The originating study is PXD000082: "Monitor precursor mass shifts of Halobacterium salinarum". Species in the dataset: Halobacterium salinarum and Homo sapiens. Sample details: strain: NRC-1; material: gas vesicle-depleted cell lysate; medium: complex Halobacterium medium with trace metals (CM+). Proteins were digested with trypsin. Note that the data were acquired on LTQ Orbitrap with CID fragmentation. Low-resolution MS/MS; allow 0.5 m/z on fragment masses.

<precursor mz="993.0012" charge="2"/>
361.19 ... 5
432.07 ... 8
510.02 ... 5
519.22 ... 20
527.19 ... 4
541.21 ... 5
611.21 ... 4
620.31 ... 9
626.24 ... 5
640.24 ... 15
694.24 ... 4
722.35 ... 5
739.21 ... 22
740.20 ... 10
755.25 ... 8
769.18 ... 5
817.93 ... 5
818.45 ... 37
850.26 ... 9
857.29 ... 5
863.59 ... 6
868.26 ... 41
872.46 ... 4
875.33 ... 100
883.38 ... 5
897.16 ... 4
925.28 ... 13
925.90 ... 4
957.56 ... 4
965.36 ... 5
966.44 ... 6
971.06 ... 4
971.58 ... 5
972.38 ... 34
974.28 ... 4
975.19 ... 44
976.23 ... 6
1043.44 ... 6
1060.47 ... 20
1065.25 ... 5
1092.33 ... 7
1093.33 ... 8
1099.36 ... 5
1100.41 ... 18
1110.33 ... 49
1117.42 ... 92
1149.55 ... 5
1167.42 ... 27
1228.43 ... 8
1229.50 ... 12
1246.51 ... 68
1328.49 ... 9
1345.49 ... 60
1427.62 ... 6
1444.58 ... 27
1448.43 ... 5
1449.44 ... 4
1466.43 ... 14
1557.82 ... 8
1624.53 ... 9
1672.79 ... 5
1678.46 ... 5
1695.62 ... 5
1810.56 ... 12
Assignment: IQADIVVEGANGPTTSAADR
Reliability: confident
Alternative assignments: nothing close
Modifications: none
Chemical formula: C82H137N25O32
Calculated monoisotopic mass: 1983.9861 Da
Mass error: +0.9 ppm
Protein match: Glutamate dehydrogenase B (gdhB, P0DMG4)
Species: Halobacterium salinarum
Neutral mass: 1983.988 Da
Order not fixed by the main ion series: I1-Q2, A10-N11, P13-T14
Fragment assignments:
361.19 → y3 +ADR
432.07 → y4 +A
519.22 → y5 +S
620.31 → y6 +T
818.45 → y8 +PT
875.33 → y9 +G
1060.47 → y11 +AN
1117.42 → y12 +G
1246.51 → y13 +E
1345.49 → y14 +V
1444.58 → y15 +V
1557.82 → y16 +I
1672.79 → y17 +D
872.46 → y18^2 +A
541.21 → b5
640.24 → b6 +V
739.21 → b7 +V
868.26 → b8 +E
925.28 → b9 +G
1110.33 → b11 +AN
1167.42 → b12 +G
1466.43 → b15 +PTT
1624.53 → b17 +SA
1695.62 → b18 +A
1810.56 → b19 +D
857.29 → y9-H2O
972.38 → y10-NH3
1043.44 → y11-NH3
1099.36 → y12-H2O
1100.41 → y12-NH3
1228.43 → y13-H2O
1229.50 → y13-NH3
1328.49 → y14-NH3
1427.62 → y15-NH3
722.35 → b7-NH3
850.26 → b8-H2O
1092.33 → b11-H2O
1093.33 → b11-NH3
1149.55 → b12-H2O
740.20 → b7+i